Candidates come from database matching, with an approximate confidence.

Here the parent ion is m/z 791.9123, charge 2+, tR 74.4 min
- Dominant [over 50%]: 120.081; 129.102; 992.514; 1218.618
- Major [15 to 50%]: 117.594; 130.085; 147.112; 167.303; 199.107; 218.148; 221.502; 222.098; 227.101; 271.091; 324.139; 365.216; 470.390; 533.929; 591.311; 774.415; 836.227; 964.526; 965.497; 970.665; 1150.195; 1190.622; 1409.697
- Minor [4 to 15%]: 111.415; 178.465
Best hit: LLDRFEAFPEFAK
How sure: 90%
Could also be: none
Mods: none | Formula: C76H111N17O20 | Monoisotopic mass: 1581.8191 Da | Precursor error: -5.7 ppm | Share of listed intensity explained: 67% | Backbone bonds with an ion: 5 of 12 | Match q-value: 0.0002 | Protein match: Glutamate--tRNA ligase (gltX, A0A0K2GIC9) | Taxon: Nitrospira moscoviensis | Order taken from the database: L1-E6, A7-F8, P9-E10
Fragment ions: immonium F (120.081), y1-H2O (129.102), y1-NH3 (130.085), y1 (147.112), PE-CO internal (199.107), y2 (218.148), PE internal (227.101), y3 (365.216), y5 (591.311), b6 (774.415), a8 (964.526), b8 (992.514), a10 (1190.622), b10 (1218.618)

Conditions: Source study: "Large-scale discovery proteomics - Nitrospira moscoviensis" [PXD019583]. Sample from Nitrospira moscoviensis. Experimental condition: run type: fraction series; strain: M-1; genome: NZ_CP011801.1; material: cells; medium: NOB mineral salts medium with nitrite; setting: membrane bioreactor, steady state; extract: soluble protein fraction, high pH reversed-phase fractionated; fraction: high pH fraction 7. Proteins were cut into peptides with trypsin. The mass spectrometer was Q Exactive.